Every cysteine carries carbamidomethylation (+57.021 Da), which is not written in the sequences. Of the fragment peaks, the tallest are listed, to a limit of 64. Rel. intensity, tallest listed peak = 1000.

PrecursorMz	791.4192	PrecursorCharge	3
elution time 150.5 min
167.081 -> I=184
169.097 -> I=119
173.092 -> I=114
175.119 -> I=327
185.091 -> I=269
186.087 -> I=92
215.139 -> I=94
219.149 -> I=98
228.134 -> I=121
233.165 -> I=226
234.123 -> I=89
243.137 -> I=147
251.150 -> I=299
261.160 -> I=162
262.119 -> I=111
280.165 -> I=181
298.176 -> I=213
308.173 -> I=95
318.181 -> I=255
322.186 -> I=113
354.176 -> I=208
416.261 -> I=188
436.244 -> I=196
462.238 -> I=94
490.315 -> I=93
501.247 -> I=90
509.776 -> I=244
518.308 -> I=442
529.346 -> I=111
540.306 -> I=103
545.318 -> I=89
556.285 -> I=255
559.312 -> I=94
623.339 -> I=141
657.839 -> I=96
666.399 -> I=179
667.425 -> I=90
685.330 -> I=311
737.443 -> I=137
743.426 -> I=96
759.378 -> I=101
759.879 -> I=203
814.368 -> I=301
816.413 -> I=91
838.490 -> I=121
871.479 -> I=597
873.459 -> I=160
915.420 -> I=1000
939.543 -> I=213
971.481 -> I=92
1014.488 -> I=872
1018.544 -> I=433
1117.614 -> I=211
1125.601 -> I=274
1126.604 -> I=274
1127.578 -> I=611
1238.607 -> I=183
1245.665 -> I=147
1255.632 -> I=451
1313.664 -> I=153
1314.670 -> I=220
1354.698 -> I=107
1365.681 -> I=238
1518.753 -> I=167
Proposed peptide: LHGPIPAGQFVQLVTEESFFR (prob. 0.99)
Mods: none
Chemical formula: C111H166N28O30
Monoisotopic mass: 2371.2325 Da
Precursor mass error: +1.4 ppm
Explained intensity: 60%
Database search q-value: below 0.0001
From protein: Uncharacterized protein (Rmet_4721, Q1LE43)
Position in protein: 44-64
Protein's organism: Cupriavidus metallidurans
Order not shown by the fragments: L1-H2, P4-I5, P6-G8, S18-F19
What each peak is:
169.097,int. PA
175.119,y1
186.087,int. GQ
228.134,int. VQ
251.150,b2
308.173,b3
322.186,y2
354.176,int. PAGQ
436.244,b9^2
490.315,a5
501.247,int. PAGQF
509.776,b10^2
518.308,b5
556.285,y4
559.312,b11^2
623.339,b12^2
685.330,y5
743.426,b8
814.368,y6
871.479,b9
915.420,y7
1014.488,y8
1018.544,b10
1117.614,b11
1127.578,y9
1238.607,y10-NH3
1245.665,b12
1255.632,y10
1354.698,y11
Further peaks fit a co-eluting peptide: EAPSILEIGFGMGETTAHIAGLR, charge 3, m/z 790.74; its peaks: y4 416.261, y5 529.346, y7 737.443, y8 838.490, y9 939.543, y11 1125.601, y13 1313.664

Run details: This sample is of Cupriavidus metallidurans CH34 origin. Sample details: medium: Tris-buffered mineral salt medium with sodium gluconate. Proteolysis: trypsin. Instrument: Orbitrap Exploris 480 (fragmentation by HCD).